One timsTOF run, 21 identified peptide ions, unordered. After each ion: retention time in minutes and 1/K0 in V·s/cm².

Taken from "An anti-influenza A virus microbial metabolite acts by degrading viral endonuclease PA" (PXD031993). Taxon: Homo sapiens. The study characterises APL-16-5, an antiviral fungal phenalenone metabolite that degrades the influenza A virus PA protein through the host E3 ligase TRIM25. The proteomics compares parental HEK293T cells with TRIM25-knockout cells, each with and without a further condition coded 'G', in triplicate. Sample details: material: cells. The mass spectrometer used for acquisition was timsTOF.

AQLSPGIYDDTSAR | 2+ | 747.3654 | 33.2 min | 1.014
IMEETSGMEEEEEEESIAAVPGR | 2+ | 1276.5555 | 49.9 min | 1.303
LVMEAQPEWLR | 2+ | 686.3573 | 59.4 min | 0.962
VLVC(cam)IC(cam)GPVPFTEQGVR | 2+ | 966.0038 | 70.6 min | 1.154
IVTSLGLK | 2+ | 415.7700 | 41.4 min | 0.779
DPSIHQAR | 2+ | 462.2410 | 8.8 min | 0.819
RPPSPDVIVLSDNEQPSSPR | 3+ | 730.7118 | 40.9 min | 0.921
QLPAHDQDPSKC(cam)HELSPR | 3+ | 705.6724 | 11.8 min | 0.932
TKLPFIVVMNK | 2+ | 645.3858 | 57.7 min | 0.952
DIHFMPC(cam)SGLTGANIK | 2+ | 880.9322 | 55.9 min | 1.111
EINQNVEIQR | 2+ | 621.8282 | 19.9 min | 0.921
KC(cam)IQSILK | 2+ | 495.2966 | 19.6 min | 0.851
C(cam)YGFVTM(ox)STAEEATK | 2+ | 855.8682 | 35.0 min | 1.072
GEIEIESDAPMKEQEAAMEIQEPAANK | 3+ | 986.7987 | 51.1 min | 1.181
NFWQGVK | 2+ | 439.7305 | 37.0 min | 0.789
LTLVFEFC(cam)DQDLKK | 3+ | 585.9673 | 67.0 min | 0.852
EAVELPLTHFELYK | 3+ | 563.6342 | 70.2 min | 0.894
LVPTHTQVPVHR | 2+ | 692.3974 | 14.8 min | 1.004
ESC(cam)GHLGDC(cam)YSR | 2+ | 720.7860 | 10.3 min | 0.984
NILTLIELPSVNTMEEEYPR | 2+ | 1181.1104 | 87.4 min | 1.296
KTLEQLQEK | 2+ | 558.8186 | 10.4 min | 0.919